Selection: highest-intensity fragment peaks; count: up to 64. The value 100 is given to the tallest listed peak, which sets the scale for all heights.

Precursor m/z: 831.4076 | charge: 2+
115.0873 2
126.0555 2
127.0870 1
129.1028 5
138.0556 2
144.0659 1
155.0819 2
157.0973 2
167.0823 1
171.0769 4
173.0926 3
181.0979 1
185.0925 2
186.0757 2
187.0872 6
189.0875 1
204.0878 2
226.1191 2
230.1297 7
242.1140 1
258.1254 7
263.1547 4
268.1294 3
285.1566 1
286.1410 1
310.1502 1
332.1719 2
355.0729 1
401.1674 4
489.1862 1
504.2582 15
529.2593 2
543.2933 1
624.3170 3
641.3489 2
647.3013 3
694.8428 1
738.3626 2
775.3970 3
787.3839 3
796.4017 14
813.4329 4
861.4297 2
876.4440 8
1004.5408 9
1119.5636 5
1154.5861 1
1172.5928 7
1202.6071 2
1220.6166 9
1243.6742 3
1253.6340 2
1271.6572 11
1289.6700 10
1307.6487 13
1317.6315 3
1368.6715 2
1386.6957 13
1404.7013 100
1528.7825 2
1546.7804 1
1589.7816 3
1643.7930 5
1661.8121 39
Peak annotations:
| m/z | ion |
|---|---|
| 1404.7013 | y12 |
| 1661.8121 | parent |
| 1307.6487 | y11 |
| 1386.6957 | y12-H2O |
| 1004.5408 | y8 |
| 1220.6166 | y10 |
| 876.4440 | y7 |
| 230.1297 | a2 |
| 258.1254 | b2 |
| 1119.5636 | y9 |
| 401.1674 | internal PSTD |
| 171.0769 | internal ST-H2O |
| 647.3013 | y5 |
| 775.3970 | y6 |
| 268.1294 | internal PST-H2O |
| 787.3839 | y13-NH3(2+) |
| 185.0925 | internal PS |
| 1202.6071 | y10-H2O |
| 1528.7825 | b13 |
| 157.0973 | internal PS-CO |
| 286.1410 | internal PST |
| 167.0823 | internal PS-H2O |
| 189.0875 | internal ST |
| 543.2933 | internal KREE |
First choice: AWPSTDKTKREEVD, 0.98
Modifications: none | Elemental formula: C71H112N20O26 | Calculated monoisotopic mass: 1660.8057 Da | Share of listed intensity explained: 64% | Bond coverage: 9 of 13 | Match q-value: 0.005 | Observed mass: 1660.801 Da

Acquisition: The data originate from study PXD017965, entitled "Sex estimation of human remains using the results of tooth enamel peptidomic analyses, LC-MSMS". This sample is of Homo sapiens origin. Conditions of this sample: material: tooth enamel (archaeological remains). Sample preparation did not include digestion with a protease. The measurements were made on Q Exactive.